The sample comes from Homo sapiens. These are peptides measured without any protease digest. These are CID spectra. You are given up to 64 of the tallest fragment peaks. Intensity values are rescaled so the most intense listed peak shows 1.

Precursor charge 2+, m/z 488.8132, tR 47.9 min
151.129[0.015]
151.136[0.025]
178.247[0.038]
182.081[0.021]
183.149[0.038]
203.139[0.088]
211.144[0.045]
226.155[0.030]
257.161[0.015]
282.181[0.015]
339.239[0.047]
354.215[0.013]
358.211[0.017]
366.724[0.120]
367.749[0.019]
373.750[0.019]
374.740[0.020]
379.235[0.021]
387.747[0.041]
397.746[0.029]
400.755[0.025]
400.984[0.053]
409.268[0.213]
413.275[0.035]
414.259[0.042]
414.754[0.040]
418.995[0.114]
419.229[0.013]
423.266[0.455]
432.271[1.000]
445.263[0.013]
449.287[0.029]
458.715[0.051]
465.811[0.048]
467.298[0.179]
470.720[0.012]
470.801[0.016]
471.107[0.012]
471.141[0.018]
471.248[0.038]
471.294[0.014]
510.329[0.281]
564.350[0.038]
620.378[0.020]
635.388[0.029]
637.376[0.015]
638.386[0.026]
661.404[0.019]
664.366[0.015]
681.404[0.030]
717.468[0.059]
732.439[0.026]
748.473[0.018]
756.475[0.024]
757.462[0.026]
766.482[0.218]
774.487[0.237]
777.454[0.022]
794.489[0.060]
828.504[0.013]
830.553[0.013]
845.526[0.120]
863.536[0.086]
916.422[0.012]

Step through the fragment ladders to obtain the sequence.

Precursor neutral mass is 975.612 Da (m/z 488.8132, charge state 2+).

Reading from the C-terminal end, the y series starts at water plus a proton (19.018):
y2 203.139: +184.121 = a gap that may be A + L/I (this step gives no order)
y4 413.275: +210.136 = a gap that may be L/I + P (this step gives no order)
y5 510.329: +97.054 = P
y6 638.386: +128.057 = Q
y7 766.482: +128.096 = K
y8 863.536: +97.054 = P
From the final y ion to the whole peptide (MH+): 113.08 = L/I

Starting from a proton (1.007), the b series reads from the N-terminus:
b2 211.144: +210.137 = a gap that may be L/I + P (this step gives no order)
b3 339.239: +128.095 = K
b4 467.298: +128.059 = Q
b5 564.350: +97.052 = P
b6 661.404: +97.054 = P
b7 774.487: +113.083 = L/I
b8 845.526: +71.039 = A
From the last b ion up to MH+ less water: 113.08 = L/I

Match: LPKQPPLAL, calculated mass 975.612 Da. Note that the steps do not separate L from I.

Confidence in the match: very high, 99%
Annotation: a2 183.15, y2 203.14, b2 211.14, internal PK 226.16, internal KQ 257.16, internal PLA 282.18, b3 339.24, internal PKQ 354.22, b7-17^2 379.24, b7^2 387.75, y4 413.28, b8-18^2 414.26, b8-17^2 414.75, b8^2 423.27, y8^2 432.27, b4-18 449.29, b4 467.30, y5 510.33, b5 564.35, y6 638.39, b6 661.40, b7-18 756.48, b7-17 757.46, y7 766.48, b7 774.49, b8-17 828.50, b8 845.53, y8 863.54